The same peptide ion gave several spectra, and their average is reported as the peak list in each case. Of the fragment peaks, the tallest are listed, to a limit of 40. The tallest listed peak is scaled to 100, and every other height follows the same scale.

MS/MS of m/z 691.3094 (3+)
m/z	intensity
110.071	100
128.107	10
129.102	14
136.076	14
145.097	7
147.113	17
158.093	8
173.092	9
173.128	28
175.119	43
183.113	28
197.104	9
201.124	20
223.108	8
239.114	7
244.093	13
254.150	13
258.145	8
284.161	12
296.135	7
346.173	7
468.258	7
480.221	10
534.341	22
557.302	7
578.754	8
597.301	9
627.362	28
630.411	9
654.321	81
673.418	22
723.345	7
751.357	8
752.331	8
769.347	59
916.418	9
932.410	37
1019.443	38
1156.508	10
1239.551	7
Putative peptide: VTASHTTAM(ox)HSYN(deam)GAYTSR
Confidence: 90%
Molecular formula: C86H130N26O32S
Protein: Cytosine deaminase (codA, P25524)
Order not shown by the fragments: V1-T2, A3-T6, T7-M9, G14-S18
Annotated peaks: 175.119 y1, 654.321 y6, 769.347 y7, 932.410 y8, 1019.443 y9, 1156.508 y10, 578.754 y10 2+, 201.124 b2, 597.301 b6, 916.418 b9, 158.093 y1-NH3, 346.173 y3-NH3, 1239.551 y11-CH4SO, 183.113 b2-H2O, 254.150 b3-H2O, 173.128 a2, 145.097 int(TA-CO), 173.092 int(TA), 239.114 int(HT), 244.093 int(N(deam)GA), 296.135 int(ASH), 110.071 H immonium, 136.076 Y immonium

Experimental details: The sample is from Escherichia coli. MS/MS fragmentation: HCD.